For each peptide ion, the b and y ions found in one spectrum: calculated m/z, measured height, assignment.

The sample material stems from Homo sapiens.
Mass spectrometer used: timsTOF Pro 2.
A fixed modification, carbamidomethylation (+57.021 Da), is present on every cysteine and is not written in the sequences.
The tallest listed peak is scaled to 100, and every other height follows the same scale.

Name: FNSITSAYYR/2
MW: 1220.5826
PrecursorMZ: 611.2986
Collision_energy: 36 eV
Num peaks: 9
262.119 84 b2
338.182 57 y2
349.151 91 b3
501.246 99 y3
572.283 94 y4
659.315 85 y5
760.362 78 y6
873.446 100 y7
960.479 12 y8

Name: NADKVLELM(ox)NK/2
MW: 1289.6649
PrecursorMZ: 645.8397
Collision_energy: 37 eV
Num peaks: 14
261.156 81 y2
301.114 72 b3
521.275 62 y4
528.278 100 b5
641.362 9 b6
650.318 44 y5
763.402 75 y6
770.404 53 b7
862.470 51 y7
883.488 31 b8
990.565 82 y8
1030.524 71 b9
1105.592 44 y9
1176.629 44 y10

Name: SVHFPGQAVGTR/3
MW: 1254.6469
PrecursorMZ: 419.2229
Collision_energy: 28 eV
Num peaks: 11
313.158 77 b6++
324.167 73 b3
333.188 88 y3
432.257 100 y4
471.235 79 b4
503.294 98 y5
625.309 63 b6
688.374 68 y7
753.368 74 b7
785.426 52 y8
824.405 63 b8

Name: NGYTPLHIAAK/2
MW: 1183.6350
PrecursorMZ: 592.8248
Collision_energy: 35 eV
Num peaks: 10
335.135 20 b3
402.271 29 y4
436.183 25 b4
539.330 5 y5
652.414 35 y6
749.467 100 y7
783.378 12 b7
850.515 76 y8
1013.578 35 y9
1070.599 39 y10

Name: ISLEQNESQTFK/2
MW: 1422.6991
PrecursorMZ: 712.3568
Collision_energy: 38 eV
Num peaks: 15
294.181 95 y2
395.229 78 y3
443.250 77 b4
523.287 83 y4
571.309 53 b5
610.320 100 y5
685.352 74 b6
739.362 58 y6
853.405 24 y7
901.426 56 b8
981.464 42 y8
1029.485 24 b9
1110.506 57 y9
1223.590 14 y10
1310.622 74 y11

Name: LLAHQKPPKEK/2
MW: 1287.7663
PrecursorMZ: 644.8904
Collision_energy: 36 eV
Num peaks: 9
501.303 100 y4
563.330 77 b5
598.356 56 y5
691.425 27 b6
726.451 49 y6
854.509 87 y7
991.568 9 y8
1013.625 47 b9
1142.668 50 b10